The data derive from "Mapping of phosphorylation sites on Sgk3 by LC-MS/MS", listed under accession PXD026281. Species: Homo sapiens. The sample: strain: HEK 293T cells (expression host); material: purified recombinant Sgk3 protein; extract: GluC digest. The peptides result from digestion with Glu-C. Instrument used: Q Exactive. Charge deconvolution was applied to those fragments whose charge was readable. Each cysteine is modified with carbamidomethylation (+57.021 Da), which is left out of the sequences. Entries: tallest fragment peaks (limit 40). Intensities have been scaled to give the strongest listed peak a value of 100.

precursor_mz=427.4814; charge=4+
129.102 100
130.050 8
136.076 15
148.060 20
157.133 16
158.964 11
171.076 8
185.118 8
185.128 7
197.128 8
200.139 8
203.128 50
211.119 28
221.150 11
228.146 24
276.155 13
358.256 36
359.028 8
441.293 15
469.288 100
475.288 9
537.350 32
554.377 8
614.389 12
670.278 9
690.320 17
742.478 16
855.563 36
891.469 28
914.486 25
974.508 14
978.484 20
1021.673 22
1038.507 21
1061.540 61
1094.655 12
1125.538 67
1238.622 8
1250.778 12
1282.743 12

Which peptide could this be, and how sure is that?
- ARLQISM(+15.99)CQKKAKE (99%)

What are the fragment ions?
130.050 → y1-H2O
148.060 → y1
211.119 → b2-NH3
228.146 → b2
276.155 → y2
441.293 → a4
469.288 → b4
475.288 → y4
891.469 → y7
974.508 → y8-CH4SO
1038.507 → y8
1061.540 → y9-CH4SO
1125.538 → y9
1238.622 → y10

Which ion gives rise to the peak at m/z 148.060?
m/z 148.060 is y1: the last residue (E), charge 1+.